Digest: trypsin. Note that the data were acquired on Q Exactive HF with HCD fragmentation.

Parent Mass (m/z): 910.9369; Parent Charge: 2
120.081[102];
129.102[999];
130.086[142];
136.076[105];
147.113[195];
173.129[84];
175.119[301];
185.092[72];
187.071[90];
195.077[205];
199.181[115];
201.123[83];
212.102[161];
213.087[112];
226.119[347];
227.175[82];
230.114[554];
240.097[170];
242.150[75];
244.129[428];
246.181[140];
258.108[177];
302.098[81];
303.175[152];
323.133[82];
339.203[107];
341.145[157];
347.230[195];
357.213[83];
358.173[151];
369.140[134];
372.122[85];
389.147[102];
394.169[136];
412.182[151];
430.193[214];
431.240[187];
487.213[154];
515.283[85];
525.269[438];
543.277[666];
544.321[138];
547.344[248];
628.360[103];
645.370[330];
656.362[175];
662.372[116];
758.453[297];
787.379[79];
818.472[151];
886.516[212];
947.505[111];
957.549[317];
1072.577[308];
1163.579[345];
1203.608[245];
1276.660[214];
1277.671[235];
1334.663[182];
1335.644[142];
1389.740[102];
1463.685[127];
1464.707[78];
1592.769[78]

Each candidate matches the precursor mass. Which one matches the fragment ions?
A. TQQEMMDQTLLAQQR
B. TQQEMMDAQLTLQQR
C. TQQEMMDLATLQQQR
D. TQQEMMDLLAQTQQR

Option B: TQQEMMDAQLTLQQR.

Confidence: high, 99%
Peak assignments:
m/z 175.119: y1
m/z 212.102: b2-18
m/z 213.087: b2-17
m/z 230.114: b2
m/z 303.175: y2
m/z 341.145: b3-17
m/z 358.173: b3
m/z 389.147: internal-QEM
m/z 431.240: y3
m/z 487.213: b4
m/z 544.321: y4
m/z 645.370: y5
m/z 758.453: y6
m/z 787.379: y13-18^2
m/z 886.516: y7
m/z 957.549: y8
m/z 1072.577: y9
m/z 1203.608: y10
m/z 1334.663: y11
m/z 1463.685: y12